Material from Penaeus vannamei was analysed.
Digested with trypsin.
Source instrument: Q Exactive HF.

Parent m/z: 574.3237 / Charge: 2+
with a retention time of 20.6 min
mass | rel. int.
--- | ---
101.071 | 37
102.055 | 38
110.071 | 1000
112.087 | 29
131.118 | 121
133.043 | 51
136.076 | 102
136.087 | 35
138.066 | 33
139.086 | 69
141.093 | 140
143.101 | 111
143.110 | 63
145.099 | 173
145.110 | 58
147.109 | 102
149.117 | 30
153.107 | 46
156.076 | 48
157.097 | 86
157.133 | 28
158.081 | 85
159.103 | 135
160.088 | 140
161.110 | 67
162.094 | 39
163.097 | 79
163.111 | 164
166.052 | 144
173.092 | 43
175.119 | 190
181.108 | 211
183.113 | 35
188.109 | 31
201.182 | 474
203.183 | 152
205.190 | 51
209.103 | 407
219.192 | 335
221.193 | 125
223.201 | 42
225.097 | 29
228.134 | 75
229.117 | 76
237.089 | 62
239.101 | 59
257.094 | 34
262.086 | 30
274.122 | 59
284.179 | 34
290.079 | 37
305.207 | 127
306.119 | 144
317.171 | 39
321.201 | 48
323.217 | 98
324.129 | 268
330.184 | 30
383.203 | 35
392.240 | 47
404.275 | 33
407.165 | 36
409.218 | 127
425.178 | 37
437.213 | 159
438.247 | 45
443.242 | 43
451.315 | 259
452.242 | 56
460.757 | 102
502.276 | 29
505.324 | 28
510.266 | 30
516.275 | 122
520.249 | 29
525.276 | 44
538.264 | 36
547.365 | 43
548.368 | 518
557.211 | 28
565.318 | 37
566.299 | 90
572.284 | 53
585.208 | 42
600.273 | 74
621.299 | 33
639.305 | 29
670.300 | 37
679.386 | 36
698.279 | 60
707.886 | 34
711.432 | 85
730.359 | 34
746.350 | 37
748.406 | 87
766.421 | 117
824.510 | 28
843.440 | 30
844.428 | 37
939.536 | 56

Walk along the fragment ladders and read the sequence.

The precursor at m/z 574.3237 with charge 2+ has a neutral mass of 1146.633 Da.

y series (read from the C-terminus; start 19.018, water plus a proton):
y1 451.315: +432.297 = K(+304.21)
y2 548.368: +97.053 = P
y3 711.432: +163.064 = Y
y4 824.510: +113.078 = L/I
y5 939.536: +115.026 = D
Step from the last y ion to MH+: 208.10 = a gap that may be A + H (this step gives no order)

b series from the N-terminal end, starting value H+ (1.007):
b2 209.103: +208.096 = a gap that may be A + H (this step gives no order)
b3 324.129: +115.026 = D
b4 437.213: +113.084 = L/I
b5 600.273: +163.060 = Y
Gap from the last b ion to MH+ - H2O: 529.36 = a gap that may be K(+304.21) + P (this step gives no order)

Reading, N- to C-terminus: [208.096]DLYPK[iTRAQ8plex] (unresolved stretches are given as masses). Leu and Ile weigh the same, so both are written L.

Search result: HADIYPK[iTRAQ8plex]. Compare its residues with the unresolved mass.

The gap of 208.096 is HA, calculated 208.096.
Calculated mass 1146.634 Da; observed 1146.633 Da.

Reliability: fairly high
What each peak is: immonium H = 110.071, immonium Y = 136.076, a2 = 181.108, b2 = 209.103, b3-H2O = 306.119, b3 = 324.129, a4 = 409.218, b4 = 437.213, y1 = 451.315, y2 = 548.368, prec-H2O(2+) = 565.318, a5 = 572.284, b5 = 600.273, y3 = 711.432, y4 = 824.510, y5 = 939.536